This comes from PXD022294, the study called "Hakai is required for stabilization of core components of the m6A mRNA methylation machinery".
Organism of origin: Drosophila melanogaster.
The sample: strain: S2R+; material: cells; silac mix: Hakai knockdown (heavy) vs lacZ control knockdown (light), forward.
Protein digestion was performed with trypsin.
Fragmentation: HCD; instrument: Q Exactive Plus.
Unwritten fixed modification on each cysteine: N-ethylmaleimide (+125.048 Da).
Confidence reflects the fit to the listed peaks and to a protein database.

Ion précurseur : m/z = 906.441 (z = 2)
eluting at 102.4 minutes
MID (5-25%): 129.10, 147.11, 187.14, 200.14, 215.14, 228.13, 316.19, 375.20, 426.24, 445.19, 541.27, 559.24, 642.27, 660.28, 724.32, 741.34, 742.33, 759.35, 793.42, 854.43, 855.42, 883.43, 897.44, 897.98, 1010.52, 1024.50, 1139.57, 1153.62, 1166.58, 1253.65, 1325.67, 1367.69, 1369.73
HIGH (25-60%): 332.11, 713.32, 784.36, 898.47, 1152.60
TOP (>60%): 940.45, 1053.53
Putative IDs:
#1 TDDLNTVLGVAGDDEAAK[+8.0142] 0.99
Elemental formula: C68[13C]6H122N18[15N]2O32 | Calculated mass: 1810.8676 Da | Protein's organism: Drosophila melanogaster
Fragment matches:
- 200.14: internal LN-CO
- 228.13: internal LN
- 332.11: b3
- 426.24: y4
- 445.19: b4
- 541.27: y5
- 559.24: b5
- 642.27: b6-H2O
- 660.28: b6
- 713.32: y7
- 741.34: b7-H2O
- 742.33: b7-NH3
- 759.35: b7
- 784.36: y8
- 854.43: b8-H2O
- 855.42: b8-NH3
- 883.43: y9
- 897.44: parent-H2O++
- 940.45: y10
- 1010.52: b10-H2O
- 1053.53: y11
- 1139.57: b12-NH3
- 1152.60: y12
- 1253.65: y13
- 1367.69: y14